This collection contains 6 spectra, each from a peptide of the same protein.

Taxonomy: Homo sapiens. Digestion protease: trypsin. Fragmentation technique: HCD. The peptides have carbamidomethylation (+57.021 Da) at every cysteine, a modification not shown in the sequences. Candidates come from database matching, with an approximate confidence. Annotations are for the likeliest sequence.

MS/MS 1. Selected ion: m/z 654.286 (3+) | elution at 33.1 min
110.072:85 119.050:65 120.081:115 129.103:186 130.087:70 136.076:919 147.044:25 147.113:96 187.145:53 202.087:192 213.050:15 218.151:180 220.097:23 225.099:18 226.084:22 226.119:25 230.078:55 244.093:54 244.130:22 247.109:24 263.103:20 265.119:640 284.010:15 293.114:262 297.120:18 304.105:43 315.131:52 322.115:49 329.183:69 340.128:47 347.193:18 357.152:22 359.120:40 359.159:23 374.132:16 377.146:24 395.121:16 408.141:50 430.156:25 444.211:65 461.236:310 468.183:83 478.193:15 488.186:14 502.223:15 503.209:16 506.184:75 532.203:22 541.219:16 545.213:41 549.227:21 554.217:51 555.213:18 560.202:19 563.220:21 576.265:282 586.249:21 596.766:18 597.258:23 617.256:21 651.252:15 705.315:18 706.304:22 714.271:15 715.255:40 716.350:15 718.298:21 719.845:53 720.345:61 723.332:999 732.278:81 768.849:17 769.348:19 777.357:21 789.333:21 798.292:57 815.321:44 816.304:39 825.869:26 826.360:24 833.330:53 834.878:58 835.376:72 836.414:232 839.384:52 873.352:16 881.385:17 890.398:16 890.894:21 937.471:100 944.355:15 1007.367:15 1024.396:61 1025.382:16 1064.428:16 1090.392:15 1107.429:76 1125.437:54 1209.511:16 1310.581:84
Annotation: 147.113 (y1) | 218.151 (y2) | 347.193 (y3) | 461.236 (y4) | 576.265 (y5) | 723.332 (y6) | 836.414 (y7) | 937.471 (y8) | 1310.581 (y12) | 719.845 (y13++) | 777.357 (y14++) | 834.878 (y15++) | 293.114 (b2) | 408.141 (b3) | 1024.396 (b9) | 1125.437 (b10) | 563.220 (b10++) | 129.103 (y1-H2O) | 130.087 (y1-NH3) | 329.183 (y3-H2O) | 444.211 (y4-NH3) | 705.315 (y6-H2O) | 706.304 (y6-NH3) | 768.849 (y14-NH3++) | 825.869 (y15-H2O++) | 826.360 (y15-NH3++) | 890.398 (y16-H2O++) | 1007.367 (b9-NH3) | 1107.429 (b10-H2O) | 554.217 (b10-H2O++) | 265.119 (a2) | 226.084 (internal-NE-H2O) | 230.078 (internal-ND) | 244.093 (internal-NE) | 244.130 (internal-N(+0.98)K) | 263.103 (internal-FD) | 297.120 (internal-NEA-H2O) | 315.131 (internal-NEA) | 359.120 (internal-DNE) | 359.159 (internal-DN(+0.98)K) | 374.132 (internal-GSND) | 377.146 (internal-FDN) | 430.156 (internal-DNEA) | 120.081 (immonium F) | 136.076 (immonium Y) | 720.345 (y13++ isotope) | 769.348 (y14-NH3++ isotope) | 835.376 (y15++ isotope) | 890.894 (y16-H2O++ isotope)
Assignment: YEDN(+0.98)KGSNDTIFDNEAK (98%)

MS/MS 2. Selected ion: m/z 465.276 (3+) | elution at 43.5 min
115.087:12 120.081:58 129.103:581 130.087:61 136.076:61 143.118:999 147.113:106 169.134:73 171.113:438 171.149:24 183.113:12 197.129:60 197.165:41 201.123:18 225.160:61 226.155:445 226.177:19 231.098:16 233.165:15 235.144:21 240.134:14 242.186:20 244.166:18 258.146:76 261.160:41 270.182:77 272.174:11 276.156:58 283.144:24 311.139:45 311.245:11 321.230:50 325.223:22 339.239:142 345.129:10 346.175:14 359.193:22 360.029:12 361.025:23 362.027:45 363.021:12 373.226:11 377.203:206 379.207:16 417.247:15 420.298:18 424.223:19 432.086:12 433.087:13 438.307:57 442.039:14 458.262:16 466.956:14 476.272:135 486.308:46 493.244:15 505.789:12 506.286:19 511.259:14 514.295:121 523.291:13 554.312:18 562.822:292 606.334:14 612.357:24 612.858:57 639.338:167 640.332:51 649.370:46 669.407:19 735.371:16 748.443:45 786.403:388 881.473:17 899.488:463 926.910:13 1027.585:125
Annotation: 147.113 (y1) | 276.156 (y2) | 377.203 (y3) | 476.272 (y4) | 639.338 (y5) | 786.403 (y6) | 899.488 (y7) | 1027.585 (y8) | 514.295 (y8++) | 562.822 (y9++) | 612.357 (y10++) | 171.113 (b2) | 270.182 (b3) | 129.103 (y1-H2O) | 130.087 (y1-NH3) | 258.146 (y2-H2O) | 359.193 (y3-H2O) | 458.262 (y4-H2O) | 881.473 (y7-H2O) | 554.312 (y9-NH3++) | 143.118 (a2) | 242.186 (a3) | 169.134 (internal-VP-CO) | 183.113 (internal-VT-H2O) | 197.129 (internal-VP) | 201.123 (internal-VT) | 226.155 (internal-PK) | 231.098 (internal-TE) | 233.165 (internal-IF-CO) | 261.160 (internal-IF) | 283.144 (internal-FY-CO) | 311.139 (internal-FY) | 325.223 (internal-VPK) | 339.239 (internal-PKI) | 424.223 (internal-IFY) | 438.307 (internal-VPKI) | 486.308 (internal-PKIF) | 511.259 (internal-FYVT) | 523.291 (internal-IFYV) | 649.370 (internal-PKIFY) | 748.443 (internal-PKIFYV) | 120.081 (immonium F) | 136.076 (immonium Y)
Assignment: AVVPKIFYVTEK (99%)

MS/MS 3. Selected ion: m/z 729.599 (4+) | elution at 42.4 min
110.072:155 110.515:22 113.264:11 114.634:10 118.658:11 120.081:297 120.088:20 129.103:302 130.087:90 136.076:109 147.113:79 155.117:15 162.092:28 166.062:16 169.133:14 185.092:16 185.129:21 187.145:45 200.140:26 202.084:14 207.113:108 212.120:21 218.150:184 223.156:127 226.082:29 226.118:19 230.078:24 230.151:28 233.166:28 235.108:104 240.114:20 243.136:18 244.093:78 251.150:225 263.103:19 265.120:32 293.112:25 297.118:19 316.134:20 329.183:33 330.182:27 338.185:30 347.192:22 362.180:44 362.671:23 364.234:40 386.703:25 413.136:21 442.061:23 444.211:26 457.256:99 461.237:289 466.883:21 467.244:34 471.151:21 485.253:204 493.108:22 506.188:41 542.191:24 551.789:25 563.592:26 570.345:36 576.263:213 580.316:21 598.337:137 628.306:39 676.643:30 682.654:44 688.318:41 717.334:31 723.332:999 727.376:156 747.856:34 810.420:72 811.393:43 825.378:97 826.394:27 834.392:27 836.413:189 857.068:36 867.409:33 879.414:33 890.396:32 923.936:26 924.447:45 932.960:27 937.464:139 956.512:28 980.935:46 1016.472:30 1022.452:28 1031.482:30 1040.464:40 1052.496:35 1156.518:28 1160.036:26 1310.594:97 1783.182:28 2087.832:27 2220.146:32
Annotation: 147.113 (y1) | 218.150 (y2) | 347.192 (y3) | 461.237 (y4) | 576.263 (y5) | 723.332 (y6) | 836.413 (y7) | 937.464 (y8) | 1052.496 (y9) | 1310.594 (y12) | 834.392 (y15++) | 235.108 (b2) | 485.253 (b4) | 598.337 (b5) | 727.376 (b6) | 956.512 (b8) | 857.068 (b22+++) | 129.103 (y1-H2O) | 130.087 (y1-NH3) | 200.140 (y2-H2O) | 329.183 (y3-H2O) | 444.211 (y4-NH3) | 825.378 (y15-H2O++) | 890.396 (y16-NH3++) | 330.182 (b3-H2O) | 467.244 (b4-H2O) | 580.316 (b5-H2O) | 810.420 (b7-H2O) | 551.789 (b9-NH3++) | 923.936 (b16-NH3++) | 1031.482 (b18-H2O++) | 207.113 (a2) | 457.256 (a4) | 570.345 (a5) | 202.084 (internal-SN) | 223.156 (internal-IH-CO) | 226.082 (internal-NE-H2O) | 230.078 (internal-DN) | 230.151 (internal-TK) | 243.136 (internal-IE) | 244.093 (internal-NE) | 251.150 (internal-IH) | 263.103 (internal-FD) | 265.120 (internal-YE-CO) | 293.112 (internal-YE) | 338.185 (internal-SIH) | 364.234 (internal-IHI) | 506.188 (internal-FDNE) | 110.072 (immonium H) | 120.081 (immonium F) | 136.076 (immonium Y)
Assignment: FSIHIETKYEDNKGSNDTIFDNEAK (99%)

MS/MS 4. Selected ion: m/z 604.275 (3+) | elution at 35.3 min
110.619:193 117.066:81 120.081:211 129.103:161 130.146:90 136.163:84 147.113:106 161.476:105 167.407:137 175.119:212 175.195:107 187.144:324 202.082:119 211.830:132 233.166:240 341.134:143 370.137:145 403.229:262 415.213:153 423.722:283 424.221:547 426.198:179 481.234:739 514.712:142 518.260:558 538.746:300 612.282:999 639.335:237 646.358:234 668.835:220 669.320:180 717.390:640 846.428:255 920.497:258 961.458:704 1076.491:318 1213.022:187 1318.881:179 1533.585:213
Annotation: 175.119 (y1) | 403.229 (y3) | 518.260 (y4) | 646.358 (y5) | 717.390 (y6) | 846.428 (y7) | 423.722 (y7++) | 961.458 (y8) | 481.234 (y8++) | 1076.491 (y9) | 538.746 (y9++) | 612.282 (y10++) | 668.835 (y11++) | 415.213 (y7-NH3++) | 117.066 (a2) | 202.082 (internal-SN) | 120.081 (immonium F)
Assignment: GSNDTIFDN(+0.98)EAKDVER (99%)

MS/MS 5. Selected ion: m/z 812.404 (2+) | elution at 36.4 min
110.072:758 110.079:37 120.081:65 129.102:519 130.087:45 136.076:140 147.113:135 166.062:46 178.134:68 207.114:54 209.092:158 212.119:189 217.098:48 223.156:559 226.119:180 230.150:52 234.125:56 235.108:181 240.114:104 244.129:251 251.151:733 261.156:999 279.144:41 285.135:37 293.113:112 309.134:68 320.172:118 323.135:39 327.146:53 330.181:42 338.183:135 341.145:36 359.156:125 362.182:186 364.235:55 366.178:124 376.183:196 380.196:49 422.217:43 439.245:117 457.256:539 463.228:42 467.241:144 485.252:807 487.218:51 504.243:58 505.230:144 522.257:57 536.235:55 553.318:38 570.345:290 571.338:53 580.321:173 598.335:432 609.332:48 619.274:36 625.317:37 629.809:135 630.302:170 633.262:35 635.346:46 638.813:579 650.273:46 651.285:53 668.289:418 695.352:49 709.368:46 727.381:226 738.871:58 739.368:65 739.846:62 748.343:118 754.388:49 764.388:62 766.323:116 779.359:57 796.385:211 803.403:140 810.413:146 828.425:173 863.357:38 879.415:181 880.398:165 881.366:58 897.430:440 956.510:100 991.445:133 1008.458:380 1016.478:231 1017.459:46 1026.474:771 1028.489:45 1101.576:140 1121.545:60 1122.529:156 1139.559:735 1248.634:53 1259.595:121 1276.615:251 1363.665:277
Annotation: 147.113 (y1) | 261.156 (y2) | 376.183 (y3) | 505.230 (y4) | 668.289 (y5) | 796.385 (y6) | 897.430 (y7) | 1026.474 (y8) | 1139.559 (y9) | 1276.615 (y10) | 638.813 (y10++) | 695.352 (y11++) | 738.871 (y12++) | 235.108 (b2) | 485.252 (b4) | 598.335 (b5) | 727.381 (b6) | 828.425 (b7) | 1248.634 (b10) | 1363.665 (b11) | 129.102 (y1-H2O) | 130.087 (y1-NH3) | 244.129 (y2-NH3) | 359.156 (y3-NH3) | 487.218 (y4-H2O) | 650.273 (y5-H2O) | 779.359 (y6-NH3) | 879.415 (y7-H2O) | 880.398 (y7-NH3) | 1008.458 (y8-H2O) | 1121.545 (y9-H2O) | 1122.529 (y9-NH3) | 1259.595 (y10-NH3) | 629.809 (y10-H2O++) | 630.302 (y10-NH3++) | 217.098 (b2-H2O) | 330.181 (b3-H2O) | 467.241 (b4-H2O) | 580.321 (b5-H2O) | 709.368 (b6-H2O) | 810.413 (b7-H2O) | 1101.576 (b9-H2O) | 207.114 (a2) | 457.256 (a4) | 803.403 (parent-H2O++) | 223.156 (internal-IH-CO) | 230.150 (internal-TK) | 251.151 (internal-IH) | 293.113 (internal-YE) | 320.172 (internal-SIH-H2O) | 338.183 (internal-SIH) | 362.182 (internal-HIE-H2O) | 364.235 (internal-IHI) | 380.196 (internal-HIE) | 522.257 (internal-ETKY) | 536.235 (internal-KYED) | 110.072 (immonium H) | 120.081 (immonium F) | 136.076 (immonium Y) | 739.368 (y12++ isotope)
Assignment: FSIHIETKYEDNK (99%)

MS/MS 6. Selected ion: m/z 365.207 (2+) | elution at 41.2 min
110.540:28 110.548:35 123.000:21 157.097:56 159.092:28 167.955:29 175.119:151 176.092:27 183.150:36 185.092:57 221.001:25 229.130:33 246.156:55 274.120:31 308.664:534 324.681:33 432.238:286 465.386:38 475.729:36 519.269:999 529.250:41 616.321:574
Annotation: 175.119 (y1) | 246.156 (y2) | 432.238 (y3) | 519.269 (y4) | 616.321 (y5) | 308.664 (y5++) | 229.130 (y2-NH3) | 183.150 (a2) | 157.097 (internal-PS-CO) | 185.092 (internal-PS) | 274.120 (internal-SW) | 159.092 (immonium W)
Assignment: LPSWAR (99%)

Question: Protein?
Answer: Cytoplasmic phosphatidylinositol transfer protein 1 (PITPNC1, Q9UKF7).

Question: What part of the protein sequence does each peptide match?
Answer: LPSWAR (68-73), AVVPKIFYVTEK (74-85), FSIHIETKYEDNK (105-117), FSIHIETKYEDNKGSNDTIFDNEAK (105-129), YEDNKGSNDTIFDNEAK (113-129), GSNDTIFDNEAKDVER (118-133).

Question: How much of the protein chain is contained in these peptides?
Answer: Together they cover 47 out of 332 residues (14%).